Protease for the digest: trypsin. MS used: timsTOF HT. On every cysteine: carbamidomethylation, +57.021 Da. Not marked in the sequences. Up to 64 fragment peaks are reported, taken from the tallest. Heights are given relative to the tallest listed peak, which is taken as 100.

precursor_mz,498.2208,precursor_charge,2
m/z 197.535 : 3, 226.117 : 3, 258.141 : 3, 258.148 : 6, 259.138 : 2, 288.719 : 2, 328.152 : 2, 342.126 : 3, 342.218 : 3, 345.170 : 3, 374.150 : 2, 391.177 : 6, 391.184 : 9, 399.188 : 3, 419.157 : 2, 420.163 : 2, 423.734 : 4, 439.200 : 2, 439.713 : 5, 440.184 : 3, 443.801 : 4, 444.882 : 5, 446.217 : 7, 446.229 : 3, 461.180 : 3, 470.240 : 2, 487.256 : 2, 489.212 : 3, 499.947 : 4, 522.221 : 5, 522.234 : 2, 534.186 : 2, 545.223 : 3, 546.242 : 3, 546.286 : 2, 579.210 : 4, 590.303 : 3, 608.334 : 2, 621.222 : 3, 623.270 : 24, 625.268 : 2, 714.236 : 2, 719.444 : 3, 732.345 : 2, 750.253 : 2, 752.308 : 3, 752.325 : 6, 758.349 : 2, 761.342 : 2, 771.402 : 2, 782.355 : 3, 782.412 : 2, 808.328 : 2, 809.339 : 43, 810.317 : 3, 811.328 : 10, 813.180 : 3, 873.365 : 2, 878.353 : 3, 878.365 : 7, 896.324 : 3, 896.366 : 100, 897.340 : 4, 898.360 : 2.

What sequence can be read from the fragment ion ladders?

With m/z 498.2208 and charge 2+, the precursor has a neutral mass of 994.427 Da.

Here is the y series, read from the C-terminus and starting from water plus a proton (19.018):
y ion 391.184: +372.166 = a gap consistent with W + W
y ion 522.221: +131.037 = M
y ion 623.270: +101.049 = T
y ion 752.308: +129.038 = E
y ion 809.339: +57.031 = G
y ion 896.366: +87.027 = S
MH+ exceeds the last y ion by 99.07, corresponding to V

The steps fix VSGETM[372.166], where a mass stands for residues that they leave open.

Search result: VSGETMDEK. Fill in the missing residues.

372.166: DEK, 372.164 by calculation
The peptide's calculated mass is 994.428 Da.

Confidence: high
Peaks accounted for:
b3-H2O 226.117
y2-H2O 258.148
y3-NH3 374.150
y3 391.184
int GETM 419.157
precursor-H2O^2 489.212
y4 522.221
y5 623.270
y6 752.308
y7 809.339
y8-H2O 878.353
y8 896.366